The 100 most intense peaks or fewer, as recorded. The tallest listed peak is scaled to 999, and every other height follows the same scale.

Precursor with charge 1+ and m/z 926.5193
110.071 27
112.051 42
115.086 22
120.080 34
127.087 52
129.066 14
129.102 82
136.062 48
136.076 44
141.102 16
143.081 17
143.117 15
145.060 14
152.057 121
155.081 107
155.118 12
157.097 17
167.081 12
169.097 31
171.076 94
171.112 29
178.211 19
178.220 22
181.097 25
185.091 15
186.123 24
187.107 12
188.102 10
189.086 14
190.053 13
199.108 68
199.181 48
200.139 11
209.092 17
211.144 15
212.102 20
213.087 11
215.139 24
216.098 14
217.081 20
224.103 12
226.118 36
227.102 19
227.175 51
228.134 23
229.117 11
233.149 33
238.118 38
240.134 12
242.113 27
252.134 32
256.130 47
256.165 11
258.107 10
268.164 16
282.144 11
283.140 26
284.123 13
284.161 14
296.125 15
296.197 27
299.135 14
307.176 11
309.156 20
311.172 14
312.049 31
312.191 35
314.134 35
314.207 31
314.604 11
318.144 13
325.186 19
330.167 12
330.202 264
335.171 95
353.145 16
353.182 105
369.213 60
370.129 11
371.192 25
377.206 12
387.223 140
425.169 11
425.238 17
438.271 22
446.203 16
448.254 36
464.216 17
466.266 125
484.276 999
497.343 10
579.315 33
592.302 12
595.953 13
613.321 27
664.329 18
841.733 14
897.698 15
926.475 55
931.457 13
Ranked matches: {"ILSEPGPTL": "almost certain, 99%"}
Modified residues: none
Chemical formula: C42H71N9O14
Error: -0.0 ppm
Bond coverage: 6 of 8
Protein's organism: Homo sapiens
Order taken from the database: T8-L9
Identified fragments:
233.149  y2
330.202  y3
387.223  y4
484.276  y5
613.321  y6
227.175  b2
314.207  b3
215.139  y2-H2O
312.191  y3-H2O
369.213  y4-H2O
466.266  y5-H2O
425.238  b4-H2O
579.315  b6-H2O
199.181  a2
127.087  PG-CO internal
155.081  PG internal
171.112  PT-CO internal
181.097  PT-H2O internal
189.086  SE-CO internal
199.108  PT internal
209.092  EP-H2O internal
217.081  SE internal
227.102  EP internal
238.118  GPT-H2O internal
252.134  PGP internal
256.130  GPT internal
284.123  EPG internal
296.125  SEP-H2O internal
314.134  SEP internal
330.167  LSE internal
353.182  PGPT internal

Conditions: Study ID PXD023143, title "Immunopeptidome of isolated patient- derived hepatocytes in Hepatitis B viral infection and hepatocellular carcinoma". The sample was obtained from Homo sapiens. The peptides under study were measured in the absence of a protease digestion step. Spectra were acquired by HCD fragmentation; the instrument was Orbitrap Fusion Lumos.